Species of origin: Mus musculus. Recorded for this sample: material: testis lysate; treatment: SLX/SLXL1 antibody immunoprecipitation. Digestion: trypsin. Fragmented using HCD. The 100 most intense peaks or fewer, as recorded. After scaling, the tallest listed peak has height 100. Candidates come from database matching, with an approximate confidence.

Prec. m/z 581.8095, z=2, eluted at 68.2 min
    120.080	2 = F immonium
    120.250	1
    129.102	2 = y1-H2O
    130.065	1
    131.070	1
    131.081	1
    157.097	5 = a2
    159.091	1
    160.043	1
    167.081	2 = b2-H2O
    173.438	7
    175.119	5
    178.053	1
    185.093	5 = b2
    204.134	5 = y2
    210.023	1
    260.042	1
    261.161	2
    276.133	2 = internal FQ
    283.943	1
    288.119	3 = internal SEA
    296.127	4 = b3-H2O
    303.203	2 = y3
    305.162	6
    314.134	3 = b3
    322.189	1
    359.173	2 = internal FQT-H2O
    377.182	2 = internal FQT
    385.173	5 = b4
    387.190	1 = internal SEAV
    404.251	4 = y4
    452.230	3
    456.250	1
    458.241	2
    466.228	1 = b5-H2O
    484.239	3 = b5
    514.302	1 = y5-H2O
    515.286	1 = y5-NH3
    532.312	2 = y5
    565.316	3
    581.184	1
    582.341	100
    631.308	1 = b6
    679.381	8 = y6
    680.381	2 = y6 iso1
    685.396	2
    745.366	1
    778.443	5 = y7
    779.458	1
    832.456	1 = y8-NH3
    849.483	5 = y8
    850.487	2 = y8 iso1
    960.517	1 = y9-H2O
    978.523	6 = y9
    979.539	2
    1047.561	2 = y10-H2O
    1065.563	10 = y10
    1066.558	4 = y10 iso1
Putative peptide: PSEAVFQTVGK (confidence 99%)
Modified residues: none
Error: +1.3 ppm
Bond coverage: 9 of 10
Taxon: Mus musculus
Precursor neutral mass: 1161.604 Da
Order not shown by the fragments: G10-K11